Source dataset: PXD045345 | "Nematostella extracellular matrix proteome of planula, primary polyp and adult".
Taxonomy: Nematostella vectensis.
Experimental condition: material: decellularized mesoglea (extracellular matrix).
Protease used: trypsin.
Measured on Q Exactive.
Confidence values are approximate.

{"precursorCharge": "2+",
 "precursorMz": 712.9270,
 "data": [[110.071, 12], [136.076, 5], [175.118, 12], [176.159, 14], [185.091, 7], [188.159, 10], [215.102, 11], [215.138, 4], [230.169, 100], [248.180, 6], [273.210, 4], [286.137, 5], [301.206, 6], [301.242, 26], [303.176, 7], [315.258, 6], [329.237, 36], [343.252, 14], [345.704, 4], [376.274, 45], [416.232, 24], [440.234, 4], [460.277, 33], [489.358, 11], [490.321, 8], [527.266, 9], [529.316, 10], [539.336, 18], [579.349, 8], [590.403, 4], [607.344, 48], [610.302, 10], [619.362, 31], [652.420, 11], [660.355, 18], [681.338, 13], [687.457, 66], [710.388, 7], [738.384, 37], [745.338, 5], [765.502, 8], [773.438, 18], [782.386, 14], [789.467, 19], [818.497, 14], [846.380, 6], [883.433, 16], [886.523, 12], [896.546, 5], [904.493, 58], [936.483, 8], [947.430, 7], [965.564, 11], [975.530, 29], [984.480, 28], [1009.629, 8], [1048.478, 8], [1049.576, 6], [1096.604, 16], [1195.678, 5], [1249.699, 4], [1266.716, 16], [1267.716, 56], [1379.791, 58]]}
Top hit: (+229.16)-VMFMPTIK(+229.16)
How sure: very likely, 90%
Modified residues: a TMT 6/10/11-plex tag on the N-terminus and a TMT 6/10/11-plex tag on K8; Calculated mass: 1423.8337 Da; Matched intensity: 42%; Backbone bonds with an ion: 7 of 7; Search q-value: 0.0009; Protein: Acyl-coenzyme A oxidase (NEMVEDRAFT_v1g170851, A7SI32); Position in protein: 103-110; Observed mass: 1423.839 Da; Residues the ladder does not order: none
Peak identities:
cleaved tag 230.169
a1 301.242
b1 329.237
y1 376.274
b2 460.277
y2 489.358
a3 579.349
y3 590.403
b3 607.344
y4 687.457
a4 710.388
b4 738.384
y5 818.497
b6 936.483
y6 965.564
b7 1049.576
y7 1096.604